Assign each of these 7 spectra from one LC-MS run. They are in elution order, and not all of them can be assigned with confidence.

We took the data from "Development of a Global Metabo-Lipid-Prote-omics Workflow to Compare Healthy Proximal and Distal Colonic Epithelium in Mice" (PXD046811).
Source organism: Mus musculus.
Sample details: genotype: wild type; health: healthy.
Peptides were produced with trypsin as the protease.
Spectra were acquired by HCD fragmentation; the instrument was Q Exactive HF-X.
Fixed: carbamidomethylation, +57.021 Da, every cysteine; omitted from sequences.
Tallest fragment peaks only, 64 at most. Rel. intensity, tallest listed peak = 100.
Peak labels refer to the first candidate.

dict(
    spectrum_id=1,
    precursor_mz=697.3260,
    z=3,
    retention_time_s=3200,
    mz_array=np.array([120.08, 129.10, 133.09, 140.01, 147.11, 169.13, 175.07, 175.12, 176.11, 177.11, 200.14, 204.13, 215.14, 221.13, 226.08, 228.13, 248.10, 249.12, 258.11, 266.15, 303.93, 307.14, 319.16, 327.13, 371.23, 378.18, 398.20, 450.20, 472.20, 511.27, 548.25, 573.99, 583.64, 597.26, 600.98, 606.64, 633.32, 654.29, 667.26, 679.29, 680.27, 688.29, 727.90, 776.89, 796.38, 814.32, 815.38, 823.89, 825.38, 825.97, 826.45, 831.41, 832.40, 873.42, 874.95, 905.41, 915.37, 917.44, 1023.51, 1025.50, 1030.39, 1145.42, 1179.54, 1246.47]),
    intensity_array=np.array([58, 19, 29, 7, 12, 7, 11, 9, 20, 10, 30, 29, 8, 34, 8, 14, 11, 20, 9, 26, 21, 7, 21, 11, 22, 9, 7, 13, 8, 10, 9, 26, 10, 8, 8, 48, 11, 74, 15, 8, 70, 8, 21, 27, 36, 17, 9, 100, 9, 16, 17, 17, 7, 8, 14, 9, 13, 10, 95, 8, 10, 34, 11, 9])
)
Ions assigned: {"Imm-F": 120.08, "y(1)": 175.12, "b(3)": 258.11, "b(4)-H2O": 327.13, "y(13)-NH3++": 815.38, "y(13)++": 823.89, "y(14)++": 873.42}
Proposed peptide: AGESVPTENQCDFRPQVR
Confidence: 60%

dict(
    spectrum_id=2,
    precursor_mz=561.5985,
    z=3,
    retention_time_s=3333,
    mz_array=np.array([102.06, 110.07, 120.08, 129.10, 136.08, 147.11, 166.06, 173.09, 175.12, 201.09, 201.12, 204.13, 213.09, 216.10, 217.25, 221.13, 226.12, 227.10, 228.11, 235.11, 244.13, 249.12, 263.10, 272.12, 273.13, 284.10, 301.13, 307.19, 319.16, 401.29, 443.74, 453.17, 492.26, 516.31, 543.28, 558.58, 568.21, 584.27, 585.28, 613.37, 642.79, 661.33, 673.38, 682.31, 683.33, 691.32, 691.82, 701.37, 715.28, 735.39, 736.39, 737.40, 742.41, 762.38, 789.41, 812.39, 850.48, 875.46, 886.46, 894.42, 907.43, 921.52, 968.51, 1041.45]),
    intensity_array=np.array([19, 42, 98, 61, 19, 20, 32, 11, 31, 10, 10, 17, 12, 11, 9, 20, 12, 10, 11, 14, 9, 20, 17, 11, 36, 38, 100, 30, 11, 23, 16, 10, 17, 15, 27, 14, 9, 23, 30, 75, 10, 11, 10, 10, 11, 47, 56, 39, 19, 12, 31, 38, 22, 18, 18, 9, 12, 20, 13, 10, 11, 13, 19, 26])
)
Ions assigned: {"Imm-E": 102.06, "Imm-H": 110.07, "Imm-F": 120.08, "y(1)": 175.12, "a(2)": 235.11, "b(2)": 263.10, "y(5)++": 307.19, "y(3)": 401.29, "y(4)": 516.31, "y(5)": 613.37, "b(6)": 715.28, "y(6)": 742.41, "y(8)": 968.51}
Proposed peptide: FDSNHNPEEPDIIR
Confidence: 99%
PTMs: none; Formula: C72H107N21O26; Bonds covered: 7 of 13; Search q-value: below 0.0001; Species: Mus musculus; Residues the ladder does not order: F1-D2, S3-N6, P7-E8

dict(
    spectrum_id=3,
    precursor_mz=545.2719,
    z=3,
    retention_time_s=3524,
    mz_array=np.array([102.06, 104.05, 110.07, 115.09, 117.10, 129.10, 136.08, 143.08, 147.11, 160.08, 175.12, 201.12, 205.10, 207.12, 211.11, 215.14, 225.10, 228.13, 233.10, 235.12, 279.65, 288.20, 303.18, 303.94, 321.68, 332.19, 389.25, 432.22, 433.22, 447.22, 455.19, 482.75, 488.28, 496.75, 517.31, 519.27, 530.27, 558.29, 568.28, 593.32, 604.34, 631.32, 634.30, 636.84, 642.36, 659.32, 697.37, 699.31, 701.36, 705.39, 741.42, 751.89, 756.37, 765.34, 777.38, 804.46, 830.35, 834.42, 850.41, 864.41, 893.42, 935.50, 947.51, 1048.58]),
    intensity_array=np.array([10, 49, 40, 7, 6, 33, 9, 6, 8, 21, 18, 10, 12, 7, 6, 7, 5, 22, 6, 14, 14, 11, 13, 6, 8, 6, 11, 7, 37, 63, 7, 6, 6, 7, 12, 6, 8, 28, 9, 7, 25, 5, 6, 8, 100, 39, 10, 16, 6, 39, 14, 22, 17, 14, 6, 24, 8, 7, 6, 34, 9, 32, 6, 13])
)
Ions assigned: {"Imm-E": 102.06, "Imm-M": 104.05, "Imm-H": 110.07, "y(1)": 175.12, "a(2)": 205.10, "b(2)": 233.10, "y(2)": 288.20, "y(3)": 389.25, "internal TESH": 455.19, "y(4)": 517.31, "y(10)++": 593.32, "y(5)": 604.34, "y(11)++": 636.84, "b(6)": 699.31, "y(12)++": 701.36, "y(6)": 705.39, "y(13)++": 751.89, "y(7)": 804.46, "b(7)": 830.35, "y(8)": 935.50, "y(9)": 1048.58}
Proposed peptide: MTESHLMVTSQTLR
Confidence: 99%
PTMs: none; Formula: C67H116N20O23S2; Bonds covered: 13 of 13; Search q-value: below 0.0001; Species: Mus musculus; Residues the ladder does not order: none

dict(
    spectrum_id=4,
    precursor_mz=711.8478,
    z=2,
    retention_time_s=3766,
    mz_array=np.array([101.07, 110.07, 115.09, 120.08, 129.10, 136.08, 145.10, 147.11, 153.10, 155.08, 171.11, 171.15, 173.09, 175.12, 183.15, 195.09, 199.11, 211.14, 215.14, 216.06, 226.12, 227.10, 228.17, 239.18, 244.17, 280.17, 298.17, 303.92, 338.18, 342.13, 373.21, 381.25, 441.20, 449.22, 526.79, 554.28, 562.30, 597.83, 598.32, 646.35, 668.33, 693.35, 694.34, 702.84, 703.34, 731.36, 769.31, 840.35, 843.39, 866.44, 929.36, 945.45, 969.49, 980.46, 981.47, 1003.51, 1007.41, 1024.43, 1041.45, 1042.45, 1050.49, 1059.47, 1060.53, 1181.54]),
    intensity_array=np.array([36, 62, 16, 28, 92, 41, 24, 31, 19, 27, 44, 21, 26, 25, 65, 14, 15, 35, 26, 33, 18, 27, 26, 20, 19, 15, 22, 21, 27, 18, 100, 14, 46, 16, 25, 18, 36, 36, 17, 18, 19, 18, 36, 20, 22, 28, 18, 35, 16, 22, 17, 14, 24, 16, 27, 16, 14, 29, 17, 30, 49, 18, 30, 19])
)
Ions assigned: {"Imm-H": 110.07, "y(1)-H2O": 129.10, "y(1)": 147.11, "b(2)": 195.09, "y(3)": 373.21, "p-H2O++": 702.84, "p-NH3++": 703.34, "b(6)": 769.31, "b(7)": 840.35, "b(9)": 1050.49}
Proposed peptide: HGEWCVAPIPEK
Confidence: 90%
PTMs: only the fixed ones; Formula: C64H95N17O18S; Bonds covered: 5 of 11; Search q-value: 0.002; Species: Mus musculus; Residues the ladder does not order: H1-G2, E3-V6, P8-I9, P10-E11

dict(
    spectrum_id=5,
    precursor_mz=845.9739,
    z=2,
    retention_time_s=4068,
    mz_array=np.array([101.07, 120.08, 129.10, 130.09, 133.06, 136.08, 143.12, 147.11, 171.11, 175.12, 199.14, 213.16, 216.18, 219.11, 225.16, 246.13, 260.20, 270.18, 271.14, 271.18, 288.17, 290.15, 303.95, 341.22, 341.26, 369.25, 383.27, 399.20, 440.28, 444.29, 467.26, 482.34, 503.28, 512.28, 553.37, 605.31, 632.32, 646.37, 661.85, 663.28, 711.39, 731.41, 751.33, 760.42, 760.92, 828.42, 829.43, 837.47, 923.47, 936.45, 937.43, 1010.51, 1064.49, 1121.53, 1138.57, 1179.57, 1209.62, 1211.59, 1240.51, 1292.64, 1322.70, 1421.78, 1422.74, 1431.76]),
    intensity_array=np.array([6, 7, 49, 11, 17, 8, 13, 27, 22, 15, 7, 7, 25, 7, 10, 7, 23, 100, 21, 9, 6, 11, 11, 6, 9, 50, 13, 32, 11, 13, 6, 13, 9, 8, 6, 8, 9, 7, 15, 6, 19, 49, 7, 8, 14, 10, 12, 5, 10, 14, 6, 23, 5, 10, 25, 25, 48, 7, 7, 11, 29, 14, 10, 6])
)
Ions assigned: {"Imm-Q": 101.07, "y(1)-H2O": 129.10, "y(1)-NH3": 130.09, "Imm-Y": 136.08, "a(2)": 143.12, "y(1)": 147.11, "b(2)": 171.11, "internal VV": 199.14, "internal IV": 213.16, "y(2)": 260.20, "b(3)": 270.18, "a(4)": 341.26, "b(4)": 369.25, "internal VVLA": 383.27, "b(5)": 482.34, "y(4)": 503.28, "b(6)": 553.37, "y(10)++": 605.31, "y(5)": 632.32, "y(11)++": 661.85, "y(12)++": 711.39, "y(6)": 760.42, "y(13)++": 760.92, "p-NH3++": 837.47, "y(7)": 923.47, "y(8)": 1010.51, "y(9)-NH3": 1121.53, "y(9)": 1138.57, "y(10)": 1209.62, "y(11)": 1322.70, "y(12)": 1421.78, "b(13)": 1431.76}
Proposed peptide: GIVVLAQSYKENEIK
Confidence: 99%
PTMs: none; Formula: C76H127N19O24; Bonds covered: 12 of 14; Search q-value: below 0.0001; Species: Mus musculus; Residues the ladder does not order: G1-I2, N12-E13

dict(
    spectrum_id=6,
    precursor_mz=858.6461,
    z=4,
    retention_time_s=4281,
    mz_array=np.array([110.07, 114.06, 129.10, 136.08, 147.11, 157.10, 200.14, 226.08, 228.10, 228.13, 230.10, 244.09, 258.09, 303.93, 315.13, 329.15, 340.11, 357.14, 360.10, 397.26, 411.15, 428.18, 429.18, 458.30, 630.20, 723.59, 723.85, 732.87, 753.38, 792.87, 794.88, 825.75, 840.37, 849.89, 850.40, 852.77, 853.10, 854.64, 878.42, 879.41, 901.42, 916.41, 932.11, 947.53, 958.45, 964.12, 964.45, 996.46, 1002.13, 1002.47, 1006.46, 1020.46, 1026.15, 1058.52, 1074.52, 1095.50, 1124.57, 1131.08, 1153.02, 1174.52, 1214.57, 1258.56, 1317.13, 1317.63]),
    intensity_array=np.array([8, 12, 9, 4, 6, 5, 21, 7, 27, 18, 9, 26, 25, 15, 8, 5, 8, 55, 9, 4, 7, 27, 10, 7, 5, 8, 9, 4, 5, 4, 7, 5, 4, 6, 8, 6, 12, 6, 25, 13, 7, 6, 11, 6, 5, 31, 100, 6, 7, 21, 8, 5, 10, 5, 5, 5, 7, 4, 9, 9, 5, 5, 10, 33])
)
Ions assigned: {"Imm-H": 110.07, "b(1)": 114.06, "y(1)-H2O": 129.10, "Imm-Y": 136.08, "y(1)": 147.11, "b(2)": 228.10, "internal NEA": 315.13, "a(3)": 329.15, "b(3)-NH3": 340.11, "b(3)": 357.14, "y(3)": 397.26, "b(4)-NH3": 411.15, "b(4)": 428.18, "internal PCPCD": 630.20, "y(23)+++": 878.42, "y(25)+++": 964.12, "y(26)+++": 1002.13, "y(26)+++ iso1": 1002.47, "y(20)++": 1131.08, "y(23)++": 1317.13}
Proposed peptide: [Acetyl]-ANEANPCPCDIGHKLEYGGMGHEVQVEHIK
Confidence: 90%
PTMs: acetylation on the N-terminus; Formula: C145H223N43O48S3; Bonds covered: 9 of 29; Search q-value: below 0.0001; Species: Mus musculus; Residues the ladder does not order: P6-C7, P8-D10, I11-E27, H28-I29

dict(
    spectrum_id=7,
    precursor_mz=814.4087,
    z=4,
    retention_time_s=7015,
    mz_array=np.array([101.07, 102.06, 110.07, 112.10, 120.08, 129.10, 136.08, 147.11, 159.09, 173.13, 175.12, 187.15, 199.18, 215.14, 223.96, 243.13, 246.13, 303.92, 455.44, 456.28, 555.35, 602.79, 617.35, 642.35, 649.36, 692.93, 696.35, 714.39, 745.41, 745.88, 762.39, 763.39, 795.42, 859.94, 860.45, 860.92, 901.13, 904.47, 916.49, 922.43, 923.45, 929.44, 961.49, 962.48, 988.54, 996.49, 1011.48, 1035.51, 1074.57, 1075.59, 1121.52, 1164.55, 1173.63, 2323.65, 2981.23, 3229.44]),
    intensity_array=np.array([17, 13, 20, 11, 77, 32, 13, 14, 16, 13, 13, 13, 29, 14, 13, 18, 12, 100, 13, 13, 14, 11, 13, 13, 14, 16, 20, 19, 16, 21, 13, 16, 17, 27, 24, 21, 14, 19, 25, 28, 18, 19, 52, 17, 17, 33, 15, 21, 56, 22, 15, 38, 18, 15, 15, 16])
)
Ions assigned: {"Imm-Q": 101.07, "Imm-E": 102.06, "Imm-H": 110.07, "y(1)-H2O": 129.10, "Imm-Y": 136.08, "y(1)": 147.11, "a(2)": 173.13, "y(12)++": 696.35, "y(13)++": 745.88, "y(14)++": 795.42, "y(15)++": 859.94, "y(16)++": 916.49, "b(8)": 922.43, "b(16)-H2O++": 923.45, "y(17)++": 996.49, "b(9)": 1035.51, "b(10)": 1164.55}
Proposed peptide: SLRTEYGDLEVCIEVVDSVQEAIDHIHK
Confidence: 90%
PTMs: only the fixed ones; Formula: C140H224N38O49S; Bonds covered: 10 of 27; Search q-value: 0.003; Species: Mus musculus; Residues the ladder does not order: S1-D8, D17-H27